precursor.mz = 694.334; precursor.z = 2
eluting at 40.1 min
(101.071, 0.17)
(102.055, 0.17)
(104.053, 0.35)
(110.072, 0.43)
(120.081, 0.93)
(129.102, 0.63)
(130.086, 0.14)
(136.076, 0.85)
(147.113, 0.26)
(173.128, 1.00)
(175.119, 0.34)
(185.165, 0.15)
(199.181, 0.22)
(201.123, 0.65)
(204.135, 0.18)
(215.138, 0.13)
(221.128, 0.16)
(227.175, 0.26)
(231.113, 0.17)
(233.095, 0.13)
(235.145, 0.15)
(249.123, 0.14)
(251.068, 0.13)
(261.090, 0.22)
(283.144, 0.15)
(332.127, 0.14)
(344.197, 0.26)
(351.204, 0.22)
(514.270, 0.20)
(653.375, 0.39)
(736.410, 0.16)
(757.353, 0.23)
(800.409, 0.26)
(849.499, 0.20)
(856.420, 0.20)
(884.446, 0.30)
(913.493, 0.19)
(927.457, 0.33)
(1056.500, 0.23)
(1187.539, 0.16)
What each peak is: {"y1 +K": 147.113, "y2 +G": 204.135, "y3 +F": 351.204, "y4 +Y": 514.270, "y6 +NE": 757.353, "y7 +V": 856.420, "y8 +A": 927.457, "y9 +E": 1056.500, "y10 +M": 1187.539, "b2 +SL": 201.123, "y1-H2O": 129.102, "y1-NH3": 130.086, "a2": 173.128, "internal-ME-CO": 233.095, "internal-ME": 261.090, "internal-MEA": 332.127, "Imm-E": 102.055, "Imm-M": 104.053, "Imm-F": 120.081, "Imm-Y": 136.076}
Sequences that fit:
1) SLMEAVNEYFGK [almost certain, 99%]
PTMs: none
Elemental formula: C62H94N14O20S
Theoretical neutral mass: 1386.6490 Da
Matched intensity: 62%
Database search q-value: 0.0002
Order taken from the database: S1-L2, N7-E8

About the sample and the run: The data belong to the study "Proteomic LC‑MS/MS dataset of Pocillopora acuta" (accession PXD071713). Sample organism: Pocillopora acuta. Sample details: material: whole larvae (pool of 10); time: stage 4 settler. Digestion was done with trypsin. MS instrument: Q Exactive HF | fragmentation: HCD.